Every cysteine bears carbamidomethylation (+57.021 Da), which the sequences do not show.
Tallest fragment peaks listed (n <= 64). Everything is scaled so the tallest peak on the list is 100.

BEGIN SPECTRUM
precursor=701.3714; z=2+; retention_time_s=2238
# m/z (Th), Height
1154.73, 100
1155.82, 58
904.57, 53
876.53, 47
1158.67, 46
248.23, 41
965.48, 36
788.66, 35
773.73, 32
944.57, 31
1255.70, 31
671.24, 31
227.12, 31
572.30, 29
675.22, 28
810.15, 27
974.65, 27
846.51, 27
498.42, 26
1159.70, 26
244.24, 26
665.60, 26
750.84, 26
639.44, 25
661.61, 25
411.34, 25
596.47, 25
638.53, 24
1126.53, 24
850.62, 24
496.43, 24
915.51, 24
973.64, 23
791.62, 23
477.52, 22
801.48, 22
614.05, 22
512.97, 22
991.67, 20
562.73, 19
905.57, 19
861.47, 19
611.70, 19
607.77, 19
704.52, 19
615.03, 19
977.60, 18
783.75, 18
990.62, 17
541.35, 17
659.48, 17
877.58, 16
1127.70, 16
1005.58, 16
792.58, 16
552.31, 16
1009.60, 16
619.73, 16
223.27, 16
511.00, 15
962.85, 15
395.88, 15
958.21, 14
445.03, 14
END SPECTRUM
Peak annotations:
227.12  b2-NH3
244.24  b2
248.23  y2
411.34  y3
498.42  y4
541.35  b5
704.52  b6
791.62  b7
861.47  y7
904.57  b8
905.57  b8 isotope
973.64  b9-H2O
974.65  y8
991.67  b9
1154.73  b10
1155.82  b10 isotope
1158.67  y10
1159.70  y10 isotope
1255.70  b11
Candidate sequences:
1. SRPSIYSLSYTK (0.99)
Mods: none; Formula: C63H100N16O20; Calculated monoisotopic mass: 1400.7300 Da; Precursor error: -1.2 ppm; Intensity explained: 39%; Protein's organism: Sus scrofa; Order taken from the database: S1-R2, P3-S4

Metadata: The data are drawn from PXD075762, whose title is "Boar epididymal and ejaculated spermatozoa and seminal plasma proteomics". The origin of the sample is Sus scrofa domesticus. Recorded for this sample: strain: Pietrain; material: ejaculated spermatozoa; health: mature fertile; fraction: gel band 19; extract: SDS extraction, SDS-PAGE in-gel tryptic digest. The enzyme used for digestion was trypsin. Instrument: LTQ Orbitrap Velos, CID. Low-resolution MS/MS; allow 0.5 m/z on fragment masses.